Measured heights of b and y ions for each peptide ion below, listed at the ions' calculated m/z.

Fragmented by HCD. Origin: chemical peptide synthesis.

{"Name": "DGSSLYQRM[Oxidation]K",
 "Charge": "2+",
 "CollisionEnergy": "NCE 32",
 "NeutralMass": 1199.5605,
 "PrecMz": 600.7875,
 "mz": [1054.462, 1028.519, 941.487, 907.427, 854.455, 751.326, 741.371, 623.267, 578.308, 543.274, 514.763, 471.247, 460.204, 454.217, 450.249, 427.731, 371.189, 347.120, 294.148, 260.088, 173.056, 147.113],
 "int": [5, 5, 28, 11, 27, 2, 100, 3, 48, 75, 29, 37, 10, 2, 21, 16, 9, 16, 9, 30, 32, 14],
 "ion": ["b9", "y8", "y7", "b8", "y6", "b7", "y5", "b6", "y4", "y9²⁺", "y8²⁺", "y7²⁺", "b5", "b8²⁺", "y3", "y6²⁺", "y5²⁺", "b4", "y2", "b3", "b2", "y1"]}

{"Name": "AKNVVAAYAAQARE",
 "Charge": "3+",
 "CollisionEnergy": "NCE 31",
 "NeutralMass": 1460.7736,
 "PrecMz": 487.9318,
 "mz": [950.469, 888.494, 879.432, 817.457, 808.395, 654.393, 645.331, 583.356, 574.294, 512.319, 503.257, 444.751, 413.251, 409.232, 404.701, 375.199, 327.700, 323.169, 314.182, 304.162, 292.182, 287.651, 252.132, 200.139, 148.060],
 "int": [4, 6, 6, 18, 19, 44, 74, 16, 100, 8, 55, 1, 8, 3, 5, 30, 4, 3, 2, 6, 2, 5, 5, 4, 12],
 "ion": ["y9", "b9", "y8", "b8", "y7", "b7", "y6", "b6", "y5", "b5", "y4", "b9²⁺", "b4", "b8²⁺", "y7²⁺", "y3", "b7²⁺", "y6²⁺", "b3", "y2", "b6²⁺", "y5²⁺", "y4²⁺", "b2", "y1"]}

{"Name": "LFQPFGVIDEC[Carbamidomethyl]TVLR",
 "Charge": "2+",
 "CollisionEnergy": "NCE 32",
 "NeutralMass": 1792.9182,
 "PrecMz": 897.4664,
 "mz": [1405.714, 1308.662, 1161.593, 1104.572, 1005.503, 892.419, 777.392, 703.361, 690.361, 654.834, 648.350, 488.319, 389.218, 387.271, 288.203, 261.160, 175.119],
 "int": [100, 15, 33, 9, 45, 28, 22, 17, 1, 1, 8, 2, 10, 2, 3, 19, 6],
 "ion": ["y12", "y11", "y10", "y9", "y8", "y7", "y6", "y12²⁺", "b6", "y11²⁺", "y5", "y4", "b3", "y3", "y2", "b2", "y1"]}

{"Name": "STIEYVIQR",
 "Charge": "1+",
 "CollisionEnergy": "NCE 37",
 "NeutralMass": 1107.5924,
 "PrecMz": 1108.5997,
 "mz": [920.520, 807.436, 693.345, 678.393, 594.277, 515.330, 431.214, 416.262, 303.178, 302.171, 189.087, 175.119],
 "int": [5, 6, 8, 50, 39, 8, 100, 14, 22, 25, 18, 74],
 "ion": ["y7", "y6", "b6", "y5", "b5", "y4", "b4", "y3", "y2", "b3", "b2", "y1"]}

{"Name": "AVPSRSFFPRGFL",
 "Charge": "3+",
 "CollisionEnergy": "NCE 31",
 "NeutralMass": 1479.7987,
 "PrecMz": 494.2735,
 "mz": [736.414, 655.854, 607.327, 589.346, 295.176, 171.113, 132.102],
 "int": [1, 100, 8, 11, 2, 7, 2],
 "ion": ["y6", "y11²⁺", "y10²⁺", "y5", "y5²⁺", "b2", "y1"]}

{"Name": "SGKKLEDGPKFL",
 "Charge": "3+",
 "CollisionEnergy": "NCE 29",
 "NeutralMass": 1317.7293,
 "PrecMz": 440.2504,
 "mz": [815.426, 758.404, 676.366, 643.377, 616.356, 594.325, 587.845, 561.340, 520.790, 514.335, 504.318, 456.743, 408.217, 407.265, 401.251, 379.706, 322.192, 279.170, 273.156, 145.061, 132.102],
 "int": [10, 15, 15, 10, 15, 50, 10, 20, 100, 5, 10, 10, 15, 5, 10, 30, 10, 40, 5, 10, 45],
 "ion": ["b8", "b7", "y6", "b6", "y11²⁺", "b11²⁺", "y10²⁺", "y5", "b10²⁺", "b5", "y4", "b9²⁺", "b8²⁺", "y3", "b4", "b7²⁺", "b6²⁺", "y2", "b3", "b2", "y1"]}

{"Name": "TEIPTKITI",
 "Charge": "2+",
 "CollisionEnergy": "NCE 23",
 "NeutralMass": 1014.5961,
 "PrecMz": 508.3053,
 "mz": [884.509, 785.513, 783.461, 672.429, 575.376, 474.329, 442.758, 393.260, 344.182, 336.718, 233.150, 231.098, 132.102],
 "int": [5, 23, 4, 100, 2, 1, 2, 15, 30, 7, 5, 89, 4],
 "ion": ["b8", "y7", "b7", "y6", "y5", "y4", "b8²⁺", "y7²⁺", "b3", "y6²⁺", "y2", "b2", "y1"]}

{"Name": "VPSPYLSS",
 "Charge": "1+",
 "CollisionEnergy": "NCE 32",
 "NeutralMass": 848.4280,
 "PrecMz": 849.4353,
 "mz": [750.367, 744.393, 657.361, 653.314, 566.282, 544.277, 469.229, 381.213, 306.166, 284.160, 197.128, 193.082],
 "int": [39, 9, 35, 12, 100, 35, 8, 14, 8, 25, 33, 4],
 "ion": ["y7", "b7", "b6", "y6", "y5", "b5", "y4", "b4", "y3", "b3", "b2", "y2"]}

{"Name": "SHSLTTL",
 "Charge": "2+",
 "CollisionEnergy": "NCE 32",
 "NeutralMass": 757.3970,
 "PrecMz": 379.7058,
 "mz": [627.310, 526.262, 425.214, 312.130, 233.150, 225.098, 132.102],
 "int": [2, 9, 12, 56, 20, 100, 68],
 "ion": ["b6", "b5", "b4", "b3", "y2", "b2", "y1"]}

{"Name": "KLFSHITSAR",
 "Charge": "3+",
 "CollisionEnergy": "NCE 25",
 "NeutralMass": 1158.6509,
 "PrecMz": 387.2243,
 "mz": [771.411, 684.379, 613.346, 547.320, 516.285, 476.287, 459.743, 434.236, 414.242, 386.209, 363.719, 342.693, 333.188, 307.176, 274.164, 246.156, 242.186, 175.119],
 "int": [7, 3, 33, 31, 81, 2, 56, 100, 3, 22, 7, 22, 17, 19, 8, 2, 5, 6],
 "ion": ["y7", "y6", "b5", "y5", "y9²⁺", "b4", "y8²⁺", "y4", "b7²⁺", "y7²⁺", "b6²⁺", "y6²⁺", "y3", "b5²⁺", "y5²⁺", "y2", "b2", "y1"]}

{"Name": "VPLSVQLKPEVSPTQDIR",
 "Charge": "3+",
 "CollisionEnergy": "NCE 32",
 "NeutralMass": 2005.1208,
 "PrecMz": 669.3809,
 "mz": [1382.764, 1277.746, 1269.680, 1141.585, 1091.646, 1044.532, 954.033, 915.489, 905.507, 865.551, 859.970, 848.965, 816.421, 805.449, 755.915, 737.456, 729.389, 691.886, 639.377, 635.344, 632.336, 624.372, 595.861, 571.296, 546.327, 531.289, 496.313, 408.714, 403.230, 397.245, 365.198, 310.213, 288.203, 197.128, 175.119],
 "int": [3, 1, 10, 100, 3, 7, 16, 18, 32, 3, 2, 51, 40, 12, 9, 6, 52, 4, 6, 15, 10, 8, 2, 25, 4, 5, 4, 6, 3, 13, 16, 8, 96, 35, 9],
 "ion": ["y12", "b12", "y11", "y10", "b10", "y9", "y17²⁺", "y8", "y16²⁺", "b8", "b16²⁺", "y15²⁺", "y7", "y14²⁺", "y13²⁺", "b7", "y6", "y12²⁺", "b12²⁺", "y11²⁺", "y5", "b6", "b11²⁺", "y10²⁺", "b10²⁺", "y4", "b5", "y7²⁺", "y3", "b4", "y6²⁺", "b3", "y2", "b2", "y1"]}

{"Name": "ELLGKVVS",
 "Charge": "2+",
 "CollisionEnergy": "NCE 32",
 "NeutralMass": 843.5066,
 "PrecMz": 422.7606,
 "mz": [739.471, 640.403, 602.387, 541.334, 489.303, 432.282, 304.187, 301.697, 243.134, 205.118, 106.050],
 "int": [3, 12, 44, 4, 100, 14, 6, 12, 39, 13, 61],
 "ion": ["b7", "b6", "y6", "b5", "y5", "y4", "y3", "y6²⁺", "b2", "y2", "y1"]}

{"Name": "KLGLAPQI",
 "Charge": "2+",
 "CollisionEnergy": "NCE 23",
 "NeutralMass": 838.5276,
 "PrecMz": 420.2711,
 "mz": [708.440, 580.382, 483.329, 428.250, 412.292, 357.213, 354.724, 299.208, 290.694, 260.160, 242.186, 132.102],
 "int": [55, 14, 100, 9, 14, 30, 13, 20, 9, 4, 3, 42],
 "ion": ["b7", "b6", "b5", "y4", "b4", "y3", "b7²⁺", "b3", "b6²⁺", "y2", "b2", "y1"]}

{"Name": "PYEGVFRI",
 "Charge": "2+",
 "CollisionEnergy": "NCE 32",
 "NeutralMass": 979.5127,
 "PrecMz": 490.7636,
 "mz": [883.467, 720.404, 591.361, 534.340, 447.187, 442.237, 435.271, 425.216, 390.166, 288.203, 261.123, 132.102],
 "int": [97, 100, 50, 4, 2, 1, 7, 1, 6, 2, 26, 2],
 "ion": ["y7", "y6", "y5", "y4", "b4", "y7²⁺", "y3", "b7²⁺", "b3", "y2", "b2", "y1"]}